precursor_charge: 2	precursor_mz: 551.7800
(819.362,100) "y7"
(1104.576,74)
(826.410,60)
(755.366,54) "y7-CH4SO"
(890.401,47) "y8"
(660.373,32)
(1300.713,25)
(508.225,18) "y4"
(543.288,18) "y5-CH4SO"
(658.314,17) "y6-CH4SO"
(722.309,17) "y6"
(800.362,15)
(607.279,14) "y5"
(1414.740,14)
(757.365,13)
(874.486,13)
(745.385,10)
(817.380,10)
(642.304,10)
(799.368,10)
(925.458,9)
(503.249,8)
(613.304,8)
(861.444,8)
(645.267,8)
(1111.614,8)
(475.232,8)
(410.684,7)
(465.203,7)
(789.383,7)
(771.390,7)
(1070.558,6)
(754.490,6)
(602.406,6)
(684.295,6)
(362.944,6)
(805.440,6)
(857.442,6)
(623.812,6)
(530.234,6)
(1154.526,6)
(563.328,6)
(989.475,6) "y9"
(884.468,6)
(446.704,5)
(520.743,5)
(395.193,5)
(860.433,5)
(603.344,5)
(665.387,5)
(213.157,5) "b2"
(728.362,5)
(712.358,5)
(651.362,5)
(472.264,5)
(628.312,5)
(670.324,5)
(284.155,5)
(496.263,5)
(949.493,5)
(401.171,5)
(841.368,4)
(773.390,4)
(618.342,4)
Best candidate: LVAPDVEGM(+15.99)R (near certain, 99%)
PTMs: oxidation on M9; Formula: C46H79N13O16S; Theoretical neutral mass: 1101.5488 Da; Explained intensity: 36%; Bonds covered: 6 of 9; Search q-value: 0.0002; From protein: Zinc finger protein 185 (ZNF185, O15231); Organism: Homo sapiens; Order not fixed by the main ion series: E7-R10

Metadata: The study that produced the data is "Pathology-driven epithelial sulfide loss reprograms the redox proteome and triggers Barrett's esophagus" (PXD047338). Taxonomy: Homo sapiens. Sample details: material: esophageal biopsy. The digest was prepared with trypsin. Instrument: timsTOF Pro 2.